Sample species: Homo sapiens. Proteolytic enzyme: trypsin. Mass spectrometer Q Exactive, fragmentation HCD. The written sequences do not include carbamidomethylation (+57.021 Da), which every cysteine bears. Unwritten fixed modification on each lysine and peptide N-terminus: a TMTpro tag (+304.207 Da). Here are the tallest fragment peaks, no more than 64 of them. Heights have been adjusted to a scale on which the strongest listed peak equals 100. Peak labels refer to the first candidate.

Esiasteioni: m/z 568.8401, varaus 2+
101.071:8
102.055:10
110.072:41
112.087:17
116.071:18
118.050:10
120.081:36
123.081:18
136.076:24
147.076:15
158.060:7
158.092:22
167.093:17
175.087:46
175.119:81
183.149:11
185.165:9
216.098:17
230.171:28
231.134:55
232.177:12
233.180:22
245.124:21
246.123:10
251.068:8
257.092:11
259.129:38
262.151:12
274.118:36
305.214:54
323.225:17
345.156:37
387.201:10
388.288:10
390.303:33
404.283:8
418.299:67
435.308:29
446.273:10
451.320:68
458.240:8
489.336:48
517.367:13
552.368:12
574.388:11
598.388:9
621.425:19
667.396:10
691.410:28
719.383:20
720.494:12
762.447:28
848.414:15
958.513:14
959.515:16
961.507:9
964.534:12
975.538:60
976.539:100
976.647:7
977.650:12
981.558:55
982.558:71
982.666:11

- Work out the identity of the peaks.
  m/z 175.119: y1 +R
m/z 446.273: y4 +ASI
m/z 719.383: y7 +AAM
m/z 418.299: b1 +L
m/z 489.336: b2 +A
m/z 691.410: b4 +AM
m/z 762.447: b5 +A
m/z 158.092: y1-17
m/z 390.303: a1
m/z 112.087: imm(R-17)
m/z 305.214: cleaved tag

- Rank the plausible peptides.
  LAAMASIR (90%)

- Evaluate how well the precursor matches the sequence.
  Against the calculated m/z of 568.8427, the error is -4.5 ppm.